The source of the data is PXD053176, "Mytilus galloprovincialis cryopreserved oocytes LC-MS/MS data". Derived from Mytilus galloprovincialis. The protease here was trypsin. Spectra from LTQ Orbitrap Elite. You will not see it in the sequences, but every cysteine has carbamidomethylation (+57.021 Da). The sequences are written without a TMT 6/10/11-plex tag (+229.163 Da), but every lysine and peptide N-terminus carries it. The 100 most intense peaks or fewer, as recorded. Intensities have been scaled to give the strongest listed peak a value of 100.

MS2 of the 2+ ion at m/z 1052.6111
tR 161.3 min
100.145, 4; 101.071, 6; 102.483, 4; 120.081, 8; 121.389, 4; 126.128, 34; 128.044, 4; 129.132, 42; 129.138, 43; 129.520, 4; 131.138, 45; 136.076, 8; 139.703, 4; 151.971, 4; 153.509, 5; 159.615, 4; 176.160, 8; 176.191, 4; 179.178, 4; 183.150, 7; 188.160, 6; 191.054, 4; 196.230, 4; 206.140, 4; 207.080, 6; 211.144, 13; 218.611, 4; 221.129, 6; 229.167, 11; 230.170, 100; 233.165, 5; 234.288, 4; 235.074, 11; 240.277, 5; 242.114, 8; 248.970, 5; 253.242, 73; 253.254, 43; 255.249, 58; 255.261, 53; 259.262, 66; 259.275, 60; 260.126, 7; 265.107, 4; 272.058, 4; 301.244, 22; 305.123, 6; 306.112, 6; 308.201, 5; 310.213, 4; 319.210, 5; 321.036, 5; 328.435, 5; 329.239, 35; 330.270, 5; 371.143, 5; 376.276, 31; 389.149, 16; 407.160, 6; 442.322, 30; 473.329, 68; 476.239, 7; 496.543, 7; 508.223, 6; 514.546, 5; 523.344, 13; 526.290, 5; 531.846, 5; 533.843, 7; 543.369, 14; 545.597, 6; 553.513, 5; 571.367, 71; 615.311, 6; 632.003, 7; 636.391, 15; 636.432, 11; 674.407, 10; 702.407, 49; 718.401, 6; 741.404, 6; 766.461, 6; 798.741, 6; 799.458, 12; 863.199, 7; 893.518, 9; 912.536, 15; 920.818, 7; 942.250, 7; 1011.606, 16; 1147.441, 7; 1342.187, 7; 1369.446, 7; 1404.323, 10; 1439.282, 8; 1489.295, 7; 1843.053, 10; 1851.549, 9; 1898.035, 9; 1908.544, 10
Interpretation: VLEMPIVVTEQYPK (confident)
Modifications: only the fixed ones
Formula: C92[13C]8H164N18[15N]2O26S
Share of listed intensity explained: 45%
Bonds covered: 10 of 13
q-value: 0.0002
Measured neutral mass: 2103.208 Da
Order not fixed by the main ion series: V8-Q11
Annotated peaks: 376.276 is y1 | 473.329 is y2 | 636.391 is y3 | 329.239 is b1 | 442.322 is b2 | 571.367 is b3 | 702.407 is b4 | 799.458 is b5 | 912.536 is b6 | 1011.606 is b7 | 301.244 is a1 | 543.369 is a3 | 674.407 is a4 | 310.213 is internal PIV | 101.071 is Imm-Q | 136.076 is Imm-Y | 230.170 is tag ion | 126.128 is reporter | 129.132 is reporter | 129.138 is reporter | 131.138 is reporter